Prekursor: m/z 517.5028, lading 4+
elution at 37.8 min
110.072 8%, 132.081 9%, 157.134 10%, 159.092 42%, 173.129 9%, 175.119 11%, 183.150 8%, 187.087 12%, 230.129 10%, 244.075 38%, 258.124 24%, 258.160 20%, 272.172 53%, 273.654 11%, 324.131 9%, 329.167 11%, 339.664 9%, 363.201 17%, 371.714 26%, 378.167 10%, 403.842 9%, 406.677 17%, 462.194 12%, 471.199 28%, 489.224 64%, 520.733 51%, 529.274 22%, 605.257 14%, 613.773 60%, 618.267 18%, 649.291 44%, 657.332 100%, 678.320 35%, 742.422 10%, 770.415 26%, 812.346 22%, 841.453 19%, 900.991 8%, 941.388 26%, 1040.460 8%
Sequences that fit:
* SIRGDQIAWVEGHEPGC[Carbamidomethyl]R (prob. 99%)
Molecular formula: C87H135N29O28S
Matched intensity: 72%
Neutral mass: 2065.982 Da
What each peak is:
y(1)	175.119
y(4)	489.224
y(5)	618.267
y(6) 2+	378.167
y(7)	812.346
y(7) 2+	406.677
y(8)	941.388
y(8) 2+	471.199
y(9)	1040.460
y(9) 2+	520.733
y(10) 2+	613.773
y(11) 2+	649.291
b(5)	529.274
b(6)	657.332
b(6) 2+	329.167
b(7)	770.415
b(8)	841.453
y(8)-H2O 2+	462.194
y(10)-NH3 2+	605.257
a(2)	173.129
a(7)	742.422
internal AW-CO	230.129
internal AW	258.124
internal EGH	324.131
imm. H	110.072
imm. W	159.092

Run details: Origin (species): Homo sapiens. Digest: trypsin. Fragmented by HCD.